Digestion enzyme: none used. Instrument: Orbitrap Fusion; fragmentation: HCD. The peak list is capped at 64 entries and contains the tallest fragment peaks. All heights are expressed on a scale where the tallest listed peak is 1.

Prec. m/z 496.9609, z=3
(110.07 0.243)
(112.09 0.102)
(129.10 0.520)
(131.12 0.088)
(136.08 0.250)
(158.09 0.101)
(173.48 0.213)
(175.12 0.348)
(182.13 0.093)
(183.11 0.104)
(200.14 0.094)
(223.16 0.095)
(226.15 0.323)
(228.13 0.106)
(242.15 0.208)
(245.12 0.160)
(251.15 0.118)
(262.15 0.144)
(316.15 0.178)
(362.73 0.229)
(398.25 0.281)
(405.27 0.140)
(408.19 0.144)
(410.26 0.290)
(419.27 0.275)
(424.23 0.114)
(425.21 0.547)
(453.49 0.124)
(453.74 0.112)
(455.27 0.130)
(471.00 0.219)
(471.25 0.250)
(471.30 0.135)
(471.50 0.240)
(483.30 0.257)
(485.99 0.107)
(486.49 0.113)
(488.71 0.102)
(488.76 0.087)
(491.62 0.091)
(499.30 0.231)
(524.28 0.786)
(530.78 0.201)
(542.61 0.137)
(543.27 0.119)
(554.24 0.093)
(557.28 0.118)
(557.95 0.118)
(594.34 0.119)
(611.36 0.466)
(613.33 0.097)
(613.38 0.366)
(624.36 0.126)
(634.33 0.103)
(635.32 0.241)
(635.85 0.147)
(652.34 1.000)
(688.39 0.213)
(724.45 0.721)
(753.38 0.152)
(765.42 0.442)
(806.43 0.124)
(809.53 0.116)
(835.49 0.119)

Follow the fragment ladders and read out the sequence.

For the precursor at m/z 496.9609 in charge state 3+, the neutral mass is 1487.861 Da.

y series read C-terminus first; origin at water plus a proton (19.018):
y1 175.12: +156.10 = R
y2 262.15: +87.03 = S
y3 425.21: +163.06 = Y
y4 524.28: +99.07 = V
y5 652.34: +128.06 = Q
y6 765.42: +113.08 = L/I
From the final y ion to the whole peptide (MH+): 723.45 = a gap that this step does not resolve

Beginning at a proton (1.007), read the b ions from the N-terminus:
b2 242.15: +241.14 = a gap that could be L/I + Q
b3 398.25: +156.10 = R
b4 499.30: +101.05 = T
b6 724.45: +225.15 = a gap that could be K + P

From these steps alone: [241.14 Da]RT[225.15 Da]LQVYSR. Any L could be I.

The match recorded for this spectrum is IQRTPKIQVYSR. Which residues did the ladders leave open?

IQ accounts for the 241.14 gap (calc. 241.143).
PK accounts for the 225.15 gap (calc. 225.148).
Whole peptide: calculated 1487.857 Da, measured 1487.861.

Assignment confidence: secure
Fragment annotation:
175.12 → y(1) +R
262.15 → y(2) +S
425.21 → y(3) +Y
524.28 → y(4) +V
652.34 → y(5) +Q
765.42 → y(6) +I
624.36 → y(10)++
688.39 → y(11)++ +Q
242.15 → b(2) +IQ
398.25 → b(3) +R
499.30 → b(4) +T
724.45 → b(6) +PK
362.73 → b(6)++
419.27 → b(7)++ +I
483.30 → b(8)++ +Q
158.09 → y(1)-NH3
245.12 → y(2)-NH3
408.19 → y(3)-NH3
634.33 → y(5)-H2O
635.32 → y(5)-NH3
410.26 → b(7)-H2O++
471.30 → a(4)
200.14 → internal-QV-CO
226.15 → internal-PK
228.13 → internal-QV
112.09 → R-NH3 immonium
136.08 → Y immonium